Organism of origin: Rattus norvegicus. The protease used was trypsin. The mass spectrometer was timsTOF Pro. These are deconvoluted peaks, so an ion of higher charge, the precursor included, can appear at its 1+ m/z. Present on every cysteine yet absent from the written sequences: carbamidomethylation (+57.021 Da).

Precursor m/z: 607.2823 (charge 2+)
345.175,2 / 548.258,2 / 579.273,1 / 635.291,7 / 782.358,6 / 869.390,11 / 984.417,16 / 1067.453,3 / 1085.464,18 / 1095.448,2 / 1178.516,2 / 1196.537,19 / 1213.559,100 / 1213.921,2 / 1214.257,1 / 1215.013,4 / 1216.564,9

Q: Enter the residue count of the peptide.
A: Residue count: 10.

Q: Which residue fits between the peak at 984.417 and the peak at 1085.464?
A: The spacing comes out at 101.047. That corresponds to threonine (T), residue mass 101.048.

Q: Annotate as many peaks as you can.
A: b3 (345.18) | y4 (548.26) | b5 (579.27) | y5 (635.29) | y6 (782.36) | y7 (869.39) | y8 (984.42) | y9-H2O (1067.45) | y9 (1085.46) | p (1213.56)

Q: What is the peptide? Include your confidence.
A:
1. KTDSFSCNVR (99%)